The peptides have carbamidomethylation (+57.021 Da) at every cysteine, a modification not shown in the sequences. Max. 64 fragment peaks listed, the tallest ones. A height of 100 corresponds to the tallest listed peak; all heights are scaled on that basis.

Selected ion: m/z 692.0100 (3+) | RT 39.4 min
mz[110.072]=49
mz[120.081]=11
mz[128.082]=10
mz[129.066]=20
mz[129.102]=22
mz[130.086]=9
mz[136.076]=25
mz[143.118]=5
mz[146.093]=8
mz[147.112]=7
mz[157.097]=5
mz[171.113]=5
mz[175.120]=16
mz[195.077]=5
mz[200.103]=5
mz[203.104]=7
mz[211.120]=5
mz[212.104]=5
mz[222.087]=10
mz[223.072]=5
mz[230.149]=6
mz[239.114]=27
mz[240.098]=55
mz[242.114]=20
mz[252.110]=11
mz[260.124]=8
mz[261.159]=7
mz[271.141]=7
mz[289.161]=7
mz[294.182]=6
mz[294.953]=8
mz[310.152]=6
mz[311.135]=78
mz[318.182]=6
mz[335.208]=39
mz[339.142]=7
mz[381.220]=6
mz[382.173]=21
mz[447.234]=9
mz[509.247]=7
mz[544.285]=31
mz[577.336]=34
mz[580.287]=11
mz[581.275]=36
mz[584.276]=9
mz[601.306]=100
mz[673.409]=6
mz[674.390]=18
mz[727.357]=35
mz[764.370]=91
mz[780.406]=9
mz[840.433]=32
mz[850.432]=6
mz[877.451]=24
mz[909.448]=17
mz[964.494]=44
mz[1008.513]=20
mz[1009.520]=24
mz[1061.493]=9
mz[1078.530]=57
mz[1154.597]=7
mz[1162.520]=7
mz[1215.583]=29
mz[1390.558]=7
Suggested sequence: QQAAQAFIHNSLYGPGTNR picked at isotope +1
Match probability: 0.70
Alternatives: QQAAQ[+0.9840]AFIHNSLYGPGTNR [0.15]; QQAAQAFIHN[+0.9840]SLYGPGTNR [0.05]
Protein's organism: Homo sapiens
Fragment assignments for the leading candidate: 110.07 imm. H, 120.08 imm. F, 136.08 imm. Y, 175.12 y1, 200.10 internal QA, 212.10 internal GPG, 239.11 b2-H2O, 240.10 b2-NH3, 252.11 internal HN, 261.16 internal FI, 271.14 internal QAA, 289.16 y2, 310.15 b3-H2O, 311.14 b3-NH3, 339.14 internal HNS, 382.17 b4-NH3, 447.23 y4, 509.25 b5-H2O, 544.29 y5, 580.29 b6-H2O, 581.28 b6-NH3, 584.28 y6-NH3, 601.31 y6, 727.36 b7-H2O, 764.37 y7, 840.43 b8-H2O, 877.45 y8, 964.49 y9, 1061.49 y10-NH3, 1078.53 y10, 1215.58 y11

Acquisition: The biological material was derived from Homo sapiens. The proteins had been digested by trypsin. The spectra were recorded with HCD fragmentation.